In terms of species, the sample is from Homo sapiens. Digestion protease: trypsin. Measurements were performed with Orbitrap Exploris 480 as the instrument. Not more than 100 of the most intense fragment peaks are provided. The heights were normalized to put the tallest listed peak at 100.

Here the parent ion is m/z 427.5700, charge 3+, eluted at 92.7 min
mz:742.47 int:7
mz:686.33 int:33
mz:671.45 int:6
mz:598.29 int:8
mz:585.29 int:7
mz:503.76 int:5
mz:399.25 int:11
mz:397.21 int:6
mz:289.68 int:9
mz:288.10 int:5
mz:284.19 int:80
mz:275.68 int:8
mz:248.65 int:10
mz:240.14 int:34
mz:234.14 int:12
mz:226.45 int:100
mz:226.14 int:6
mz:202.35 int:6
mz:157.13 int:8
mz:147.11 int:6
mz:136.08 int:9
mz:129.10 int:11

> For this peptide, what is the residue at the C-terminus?
K, that is, lysine.

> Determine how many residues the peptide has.
11 residues long.

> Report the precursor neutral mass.
From (m/z − 1.00728) × 3 we get 1279.688 Da.

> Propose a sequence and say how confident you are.
RKNPVTSTYSK 99%

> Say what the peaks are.
b(4)-17^2 240.14
y(6) 686.33
y(2) 234.14
y(1)-18 129.10
b(3) 399.25
b(4)^2 248.65
Imm-Y 136.08
b(5)-17^2 289.68
y(5) 585.29
y(1) 147.11
y(3) 397.21

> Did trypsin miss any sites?
2 found, after R1 and K2.